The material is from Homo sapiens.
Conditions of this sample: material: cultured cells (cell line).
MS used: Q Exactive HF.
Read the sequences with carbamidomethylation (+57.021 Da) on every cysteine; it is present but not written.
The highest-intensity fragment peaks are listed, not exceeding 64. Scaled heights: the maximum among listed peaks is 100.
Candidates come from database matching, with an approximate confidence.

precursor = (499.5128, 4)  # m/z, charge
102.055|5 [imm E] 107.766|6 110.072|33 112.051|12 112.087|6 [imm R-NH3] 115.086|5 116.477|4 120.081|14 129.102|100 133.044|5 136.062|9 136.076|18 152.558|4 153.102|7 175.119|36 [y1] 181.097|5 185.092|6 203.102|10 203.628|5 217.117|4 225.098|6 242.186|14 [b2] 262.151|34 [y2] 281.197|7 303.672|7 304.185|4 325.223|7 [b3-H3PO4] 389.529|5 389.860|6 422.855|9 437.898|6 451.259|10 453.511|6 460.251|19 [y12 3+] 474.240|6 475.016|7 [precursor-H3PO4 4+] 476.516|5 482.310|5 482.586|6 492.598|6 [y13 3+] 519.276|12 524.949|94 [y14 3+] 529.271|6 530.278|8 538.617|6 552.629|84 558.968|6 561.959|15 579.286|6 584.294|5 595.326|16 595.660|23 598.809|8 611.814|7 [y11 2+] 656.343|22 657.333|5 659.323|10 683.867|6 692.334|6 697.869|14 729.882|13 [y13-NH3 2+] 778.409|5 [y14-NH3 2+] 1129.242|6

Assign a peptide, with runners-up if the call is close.
LKT[+79.9663]PPRPQGQRPAPESR
Confidence: 0.99

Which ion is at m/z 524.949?
m/z 524.949 is identified as y14 3+, representing the last 14 residues (PPRPQGQRPAPESR), charge 3+.